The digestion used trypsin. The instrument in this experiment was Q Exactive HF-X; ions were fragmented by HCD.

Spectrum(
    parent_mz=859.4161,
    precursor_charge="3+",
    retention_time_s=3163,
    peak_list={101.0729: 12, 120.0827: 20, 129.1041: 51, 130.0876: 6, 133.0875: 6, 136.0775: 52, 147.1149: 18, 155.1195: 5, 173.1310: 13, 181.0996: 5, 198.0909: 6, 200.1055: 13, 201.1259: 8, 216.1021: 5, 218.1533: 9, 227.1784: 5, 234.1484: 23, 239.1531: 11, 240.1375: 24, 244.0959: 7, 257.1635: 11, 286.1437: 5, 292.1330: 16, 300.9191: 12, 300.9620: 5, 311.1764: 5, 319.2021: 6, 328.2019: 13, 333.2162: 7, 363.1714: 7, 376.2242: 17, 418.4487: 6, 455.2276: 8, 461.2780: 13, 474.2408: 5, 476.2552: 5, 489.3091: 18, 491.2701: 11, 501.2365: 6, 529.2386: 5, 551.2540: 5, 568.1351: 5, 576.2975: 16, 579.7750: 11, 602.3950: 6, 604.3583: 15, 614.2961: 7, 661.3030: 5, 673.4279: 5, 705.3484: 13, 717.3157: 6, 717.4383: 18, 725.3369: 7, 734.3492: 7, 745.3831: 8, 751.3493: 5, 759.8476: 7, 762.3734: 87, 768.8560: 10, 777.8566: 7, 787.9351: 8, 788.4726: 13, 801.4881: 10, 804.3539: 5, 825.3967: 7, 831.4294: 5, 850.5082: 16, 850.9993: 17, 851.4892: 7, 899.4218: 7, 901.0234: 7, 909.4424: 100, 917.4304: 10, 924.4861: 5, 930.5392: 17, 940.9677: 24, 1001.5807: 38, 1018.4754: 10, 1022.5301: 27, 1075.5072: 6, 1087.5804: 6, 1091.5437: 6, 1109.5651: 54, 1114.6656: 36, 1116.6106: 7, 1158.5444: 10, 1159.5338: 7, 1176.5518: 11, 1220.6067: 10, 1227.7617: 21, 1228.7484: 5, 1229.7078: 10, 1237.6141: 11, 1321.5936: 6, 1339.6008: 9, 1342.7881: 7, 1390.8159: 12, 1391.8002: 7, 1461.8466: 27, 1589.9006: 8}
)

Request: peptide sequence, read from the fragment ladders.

Neutral mass 2575.226 Da (precursor m/z 859.4161, 3+).

From the C-terminus, the y series, with water plus one proton (19.018) as its origin:
y1 147.1149: +128.0971 = K
y2 234.1484: +87.0335 = S
y3 333.2162: +99.0678 = V
y4 461.2780: +128.0618 = Q
y5 576.2975: +115.0195 = D
y6 705.3484: +129.0509 = E
y7 762.3734: +57.0250 = G
y8 909.4424: +147.0690 = F
y9 1022.5301: +113.0877 = L/I
y10 1109.5651: +87.0350 = S
y11 1237.6141: +128.0490 = Q
Remainder from the last y ion to MH+: 1338.62 = unidentified residues

b ladder, starting at 1.007 for a proton, read from the N-terminus:
b ion 501.2365: +500.2292 = unidentified residues
b ion 717.3157: +216.0792 = a gap consistent with D + T, or E + S
b ion 804.3539: +87.0382 = S
b ion 917.4304: +113.0765 = L/I
b ion 1018.4754: +101.0450 = T
b ion 1075.5072: +57.0318 = G
b ion 1176.5518: +101.0446 = T
b ion 1339.6008: +163.0490 = Y

Putting the steps together: (500.2292 Da)(216.0792 Da)SLTGTYQSLFGEDQVSK. This is not a full sequence. Read L as L or I.

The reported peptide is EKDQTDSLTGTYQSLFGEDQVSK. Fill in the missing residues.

EKDQ accounts for the 500.2292 gap (calc. 500.223).
TD accounts for the 216.0792 gap (calc. 216.075).
The peptide's calculated mass is 2575.193 Da.

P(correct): 0.99
Interpreted peaks: 101.0729: immonium Q | 120.0827: immonium F | 129.1041: y1-H2O | 130.0876: y1-NH3 | 136.0775: immonium Y | 147.1149: y1 | 173.1310: int SL-CO | 198.0909: int QS-H2O | 201.1259: int SL | 216.1021: int QS | 234.1484: y2 | 240.1375: b2-H2O | 244.0959: int DQ | 292.1330: int YQ | 333.2162: y3 | 455.2276: y8++ | 461.2780: y4 | 476.2552: int QSLF | 501.2365: b4 | 576.2975: y5 | 579.7750: b11-H2O++ | 661.3030: b12-H2O++ | 705.3484: y6 | 717.3157: b6 | 725.3369: b13-H2O++ | 734.3492: b13++ | 762.3734: y7 | 768.8560: b14-H2O++ | 777.8566: b14++ | 804.3539: b7 | 825.3967: b15-H2O++ | 899.4218: b8-H2O | 909.4424: y8 | 917.4304: b8 | 1018.4754: b9 | 1022.5301: y9 | 1075.5072: b10 | 1091.5437: y10-H2O | 1109.5651: y10 | 1158.5444: b11-H2O | 1159.5338: b11-NH3 | 1176.5518: b11 | 1220.6067: y11-NH3 | 1237.6141: y11 | 1321.5936: b12-H2O | 1339.6008: b12
Apparently also in the isolation window: KQAYLLAEQAILGTAK/2 at m/z 859.51, with 218.1533: y2 | 257.1635: b2 | 319.2021: y3 | 328.2019: b3 | 376.2242: y4 | 489.3091: y5 | 491.2701: b4 | 602.3950: y6 | 673.4279: y7 | 717.4383: b6 | 788.4726: b7 | 801.4881: y8 | 930.5392: y9 | 1001.5807: y10 | 1114.6656: y11 | 1229.7078: b11 | 1342.7881: b12 | 1390.8159: y13 | 1461.8466: y14 | 1589.9006: y15